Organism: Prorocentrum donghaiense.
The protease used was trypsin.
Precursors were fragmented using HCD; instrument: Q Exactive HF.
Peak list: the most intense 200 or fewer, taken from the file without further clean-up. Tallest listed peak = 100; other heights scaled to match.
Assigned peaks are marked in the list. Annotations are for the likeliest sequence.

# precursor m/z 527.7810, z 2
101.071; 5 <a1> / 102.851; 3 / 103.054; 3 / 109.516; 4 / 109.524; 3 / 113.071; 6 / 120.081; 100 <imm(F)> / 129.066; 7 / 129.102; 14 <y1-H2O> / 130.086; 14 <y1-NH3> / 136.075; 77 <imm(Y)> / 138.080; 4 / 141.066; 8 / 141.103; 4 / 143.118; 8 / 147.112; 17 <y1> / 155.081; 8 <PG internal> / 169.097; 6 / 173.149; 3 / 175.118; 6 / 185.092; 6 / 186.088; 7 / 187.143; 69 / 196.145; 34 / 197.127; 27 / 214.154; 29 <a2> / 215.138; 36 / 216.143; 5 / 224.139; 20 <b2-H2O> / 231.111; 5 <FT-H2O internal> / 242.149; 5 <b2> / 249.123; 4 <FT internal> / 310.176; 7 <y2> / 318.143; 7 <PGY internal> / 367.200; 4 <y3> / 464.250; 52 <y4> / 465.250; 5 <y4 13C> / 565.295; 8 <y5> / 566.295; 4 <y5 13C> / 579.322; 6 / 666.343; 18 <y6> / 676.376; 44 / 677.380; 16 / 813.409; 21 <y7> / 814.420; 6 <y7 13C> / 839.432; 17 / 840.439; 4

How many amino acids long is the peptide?
The peptide is 9 residues long.

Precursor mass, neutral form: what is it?
Using (m/z − 1.00728) × 2, the mass is 1053.547 Da.

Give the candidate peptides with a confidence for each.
{"QLFTTPGYK": "99%"}